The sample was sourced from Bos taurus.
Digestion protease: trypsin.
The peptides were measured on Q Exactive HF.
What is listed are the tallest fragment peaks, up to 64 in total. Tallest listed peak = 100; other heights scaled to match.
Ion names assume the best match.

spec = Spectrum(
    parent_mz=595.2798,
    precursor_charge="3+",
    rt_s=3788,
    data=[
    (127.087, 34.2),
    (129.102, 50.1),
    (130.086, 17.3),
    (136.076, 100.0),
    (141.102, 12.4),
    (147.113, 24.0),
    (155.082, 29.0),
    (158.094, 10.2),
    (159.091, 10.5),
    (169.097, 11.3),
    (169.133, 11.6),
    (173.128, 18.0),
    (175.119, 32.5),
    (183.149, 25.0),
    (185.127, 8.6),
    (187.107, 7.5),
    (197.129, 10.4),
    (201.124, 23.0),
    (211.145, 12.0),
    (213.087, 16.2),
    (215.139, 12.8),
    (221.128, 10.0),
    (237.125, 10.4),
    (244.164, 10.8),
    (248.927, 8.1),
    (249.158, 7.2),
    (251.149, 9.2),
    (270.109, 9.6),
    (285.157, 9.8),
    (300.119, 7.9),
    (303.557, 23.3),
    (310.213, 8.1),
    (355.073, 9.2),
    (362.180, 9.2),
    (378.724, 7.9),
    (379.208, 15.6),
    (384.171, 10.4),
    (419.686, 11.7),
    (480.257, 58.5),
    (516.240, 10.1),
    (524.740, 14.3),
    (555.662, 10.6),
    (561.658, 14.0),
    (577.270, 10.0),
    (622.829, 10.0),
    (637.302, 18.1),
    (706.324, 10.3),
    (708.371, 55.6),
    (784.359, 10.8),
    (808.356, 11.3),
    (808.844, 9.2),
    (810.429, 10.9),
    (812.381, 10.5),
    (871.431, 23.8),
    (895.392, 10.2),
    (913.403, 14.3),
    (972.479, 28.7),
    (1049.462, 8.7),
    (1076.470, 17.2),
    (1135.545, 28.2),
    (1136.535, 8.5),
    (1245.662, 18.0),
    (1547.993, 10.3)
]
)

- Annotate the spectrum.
  127.087 is a2, 136.076 is imm(Y), 155.082 is b2, 158.094 is y1-NH3, 175.119 is y1, 213.087 is internal PD, 251.149 is internal LH, 270.109 is b3, 362.180 is y3-NH3, 379.208 is y3, 480.257 is y4, 577.270 is y5-H2O, 708.371 is y6, 871.431 is y7, 895.392 is b8-H2O, 913.403 is b8, 972.479 is y8, 1076.470 is b9, 1135.545 is y9

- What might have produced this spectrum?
  GPDELHYTYLDTFGR
Match probability: 0.99